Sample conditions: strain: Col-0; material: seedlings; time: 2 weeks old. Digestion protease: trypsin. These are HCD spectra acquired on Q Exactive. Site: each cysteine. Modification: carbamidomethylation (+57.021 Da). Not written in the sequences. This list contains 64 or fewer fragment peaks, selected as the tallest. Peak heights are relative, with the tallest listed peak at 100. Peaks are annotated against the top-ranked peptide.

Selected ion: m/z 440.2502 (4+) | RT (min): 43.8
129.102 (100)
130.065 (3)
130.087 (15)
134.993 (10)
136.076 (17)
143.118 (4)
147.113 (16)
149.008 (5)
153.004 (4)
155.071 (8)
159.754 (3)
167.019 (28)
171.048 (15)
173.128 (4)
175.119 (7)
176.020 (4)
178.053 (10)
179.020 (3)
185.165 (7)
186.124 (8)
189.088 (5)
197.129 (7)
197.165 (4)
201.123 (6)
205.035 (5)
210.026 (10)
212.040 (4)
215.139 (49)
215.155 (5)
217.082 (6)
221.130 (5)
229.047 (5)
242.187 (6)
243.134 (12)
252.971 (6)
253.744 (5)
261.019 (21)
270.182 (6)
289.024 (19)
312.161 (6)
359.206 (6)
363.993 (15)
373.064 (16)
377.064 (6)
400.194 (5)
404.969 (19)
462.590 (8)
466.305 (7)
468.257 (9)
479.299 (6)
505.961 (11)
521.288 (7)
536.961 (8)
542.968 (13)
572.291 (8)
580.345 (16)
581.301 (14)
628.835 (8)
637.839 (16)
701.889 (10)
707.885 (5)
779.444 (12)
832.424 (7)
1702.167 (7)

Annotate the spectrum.
129.10 is y1-H2O; 215.14 is a2; 147.11 is y1; 580.35 is y5; 637.84 is y11^2+; 130.09 is y1-NH3; 581.30 is y10^2+; 243.13 is b2; 505.96 is y13^3+; 701.89 is y12^2+; 468.26 is y12^3+; 628.84 is y11-H2O^2+; 572.29 is y10-H2O^2+; 466.31 is b4-H2O; 832.42 is y7; 521.29 is b9^2+; 479.30 is y4; 359.21 is y6^2+

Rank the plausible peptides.
1) LEIKLSELDHTFGKK, secure, 99%